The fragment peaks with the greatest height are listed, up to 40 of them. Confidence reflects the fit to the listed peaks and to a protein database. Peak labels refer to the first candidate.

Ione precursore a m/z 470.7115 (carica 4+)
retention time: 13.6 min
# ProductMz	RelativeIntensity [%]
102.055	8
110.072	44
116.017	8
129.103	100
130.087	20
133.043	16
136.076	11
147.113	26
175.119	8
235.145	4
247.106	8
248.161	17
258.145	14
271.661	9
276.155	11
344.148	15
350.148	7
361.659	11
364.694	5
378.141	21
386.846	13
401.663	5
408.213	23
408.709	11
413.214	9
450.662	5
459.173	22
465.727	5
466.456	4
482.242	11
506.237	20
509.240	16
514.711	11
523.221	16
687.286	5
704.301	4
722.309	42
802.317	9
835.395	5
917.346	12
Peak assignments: 102.055 Imm-E, 110.072 Imm-H, 129.103 y1-H2O, 130.087 y1-NH3, 133.043 Imm-C(cam), 147.113 y1, 258.145 y2-H2O, 276.155 y2, 344.148 y5++, 350.148 a3, 361.659 b6++, 378.141 b3, 386.846 y9+++, 401.663 y6++, 413.214 y3, 450.662 y7-NH3++, 459.173 y7++, 466.456 precursor-NH3++++, 482.242 b8++, 506.237 b4, 509.240 y4-H2O, 514.711 y8-NH3++, 523.221 y8++, 687.286 y5, 704.301 b6-H2O, 722.309 b6, 802.317 y6, 835.395 b7, 917.346 y7
Putative peptide: [Gln->pyro-Glu]-QEHKTDIKDDC[Carbamidomethyl]NHEK
Reliability: 0.99
Lower-ranked matches: none in contention
Mods: cyclisation to pyroglutamate on the N-terminus and carbamidomethylation on C11; Formula: C76H118N24O30S; Monoisotopic mass: 1878.8166 Da; Mass error: +0.1 ppm; Share of listed intensity explained: 82%; Backbone bonds with an ion: 10 of 14; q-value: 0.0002; Protein: Peroxiredoxin (cotE, Q18BV5); Residues: 262-276; Neutral mass: 1878.817 Da; Residues the ladder does not order: Q1-H3, T5-D6, C11-N12

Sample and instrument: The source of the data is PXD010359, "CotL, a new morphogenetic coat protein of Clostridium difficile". Sample origin: Clostridioides difficile 630. The peptides come from proteins digested with trypsin. MS/MS on Q Exactive HF, fragmentation by HCD.